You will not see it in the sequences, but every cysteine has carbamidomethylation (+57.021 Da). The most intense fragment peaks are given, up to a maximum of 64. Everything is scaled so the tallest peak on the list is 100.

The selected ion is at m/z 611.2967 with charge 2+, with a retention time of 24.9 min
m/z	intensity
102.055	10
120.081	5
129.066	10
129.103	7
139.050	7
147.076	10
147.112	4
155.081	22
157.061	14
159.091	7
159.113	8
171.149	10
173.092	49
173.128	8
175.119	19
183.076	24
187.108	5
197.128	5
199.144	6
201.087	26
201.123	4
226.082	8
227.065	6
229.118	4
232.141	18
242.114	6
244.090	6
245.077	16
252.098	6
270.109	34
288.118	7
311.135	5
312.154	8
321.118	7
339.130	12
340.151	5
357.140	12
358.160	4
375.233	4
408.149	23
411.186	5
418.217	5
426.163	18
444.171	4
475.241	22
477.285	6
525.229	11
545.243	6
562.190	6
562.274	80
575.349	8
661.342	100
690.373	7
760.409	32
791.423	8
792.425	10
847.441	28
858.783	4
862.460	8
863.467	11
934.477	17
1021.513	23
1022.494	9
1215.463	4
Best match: EASSSVVSGWGR, very high
Error: +0.2 ppm
Matched intensity: 63%
Order not shown by the fragments: E1-A2
Peak annotations:
102.055  a1
159.091  imm. W
159.113  int(SV-CO)
171.149  int(VV-CO)
173.092  a2
175.119  y1
183.076  b2-H2O
187.108  int(SV)
199.144  int(VV)
201.087  b2
232.141  y2
270.109  b3-H2O
288.118  b3
357.140  b4-H2O
418.217  y3
444.171  b5-H2O
475.241  y4
545.243  y5-NH3
562.274  y5
661.342  y6
760.409  y7
847.441  y8
934.477  y9
1021.513  y10
Likely also present: EDIATDVTVTR, charge 2, m/z 610.31; its peaks: b2 245.077, b3 358.160, y3 375.233, y5 575.349, y7 791.423, y8 862.460

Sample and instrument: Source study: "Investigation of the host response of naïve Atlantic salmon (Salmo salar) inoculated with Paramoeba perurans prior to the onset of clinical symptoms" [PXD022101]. Sample species: Salmo salar. Sample details: material: blood serum. Peptides were produced with trypsin as the protease. The mass spectrometer used was Q Exactive, with HCD as the fragmentation method.